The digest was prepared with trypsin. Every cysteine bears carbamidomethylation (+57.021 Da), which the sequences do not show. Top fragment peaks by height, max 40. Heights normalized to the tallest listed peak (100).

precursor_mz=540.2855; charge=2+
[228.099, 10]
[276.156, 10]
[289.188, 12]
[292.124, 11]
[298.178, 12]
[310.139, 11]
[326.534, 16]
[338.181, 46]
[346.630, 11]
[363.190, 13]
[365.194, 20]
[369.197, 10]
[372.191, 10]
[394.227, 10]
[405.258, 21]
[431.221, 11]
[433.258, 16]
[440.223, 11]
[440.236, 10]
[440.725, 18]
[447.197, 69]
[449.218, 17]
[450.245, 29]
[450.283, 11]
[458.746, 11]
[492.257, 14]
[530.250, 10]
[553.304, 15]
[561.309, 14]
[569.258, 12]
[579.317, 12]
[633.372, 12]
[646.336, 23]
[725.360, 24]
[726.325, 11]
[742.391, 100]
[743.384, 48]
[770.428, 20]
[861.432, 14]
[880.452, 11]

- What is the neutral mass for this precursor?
  1078.556 Da, which is the difference m/z − 1.00728 multiplied by 2.

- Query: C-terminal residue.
  That is tyrosine (Y).

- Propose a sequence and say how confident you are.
  TVHPVVHQY [95%]

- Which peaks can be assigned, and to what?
  310.139 -> y2 +QY | 447.197 -> y3 +H | 742.391 -> y6 +PVV | 440.223 -> y7++ +H | 338.181 -> b3 +TVH | 633.372 -> b6 +PVV | 770.428 -> b7 +H | 725.360 -> y6-NH3 | 365.194 -> int(VHQ) | 561.309 -> int(PVVHQ)

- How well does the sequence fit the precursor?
  The error is +0.4 ppm, given a calculated m/z of 540.2853.

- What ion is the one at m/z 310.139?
  m/z 310.139 is y2: the last 2 residues (QY), charge 1+.

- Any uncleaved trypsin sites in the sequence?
  It has none.

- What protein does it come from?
  Probable helicase with zinc finger domain (HELZ, P42694), residues 736 to 744.